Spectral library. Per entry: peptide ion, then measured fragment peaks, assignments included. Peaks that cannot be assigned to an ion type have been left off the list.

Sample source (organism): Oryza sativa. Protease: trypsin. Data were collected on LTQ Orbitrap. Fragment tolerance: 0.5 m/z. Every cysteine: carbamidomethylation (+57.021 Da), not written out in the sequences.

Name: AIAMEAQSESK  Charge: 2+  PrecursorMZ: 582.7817
(185.11, 13%) <b2>
(234.20, 8%) <y2>
(256.14, 12%) <b3>
(345.25, 6%) <y3-H2O>
(359.18, 4%) <a4>
(387.19, 6%) <b4>
(450.25, 36%) <y4>
(455.22, 6%) <y8^2>
(516.15, 24%) <b5>
(547.51, 17%) <y10^2>
(649.33, 51%) <y6>
(698.28, 4%) <b7-NH3>
(715.33, 23%) <b7>
(760.32, 5%) <y7-H2O>
(774.32, 3%) <a8>
(778.39, 67%) <y7>
(779.32, 7%) <y7 M+1>
(802.24, 9%) <b8>
(891.47, 9%) <y8-H2O>
(892.54, 3%) <y8-H2O M+1>
(909.35, 45%) <y8>
(931.29, 11%) <b9>
(962.36, 9%) <y9-H2O>
(963.28, 4%) <y9-H2O M+1>
(980.39, 100%) <y9>
(981.48, 5%) <y9 M+1>
Confidence: 99%

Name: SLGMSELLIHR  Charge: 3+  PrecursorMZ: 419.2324
(173.15, 13%) <a2>
(201.04, 7%) <b2>
(519.55, 2%) <y9-H2O^2>
(528.29, 100%) <y9^2>
(867.59, 2%) <y7>
Confidence: 99%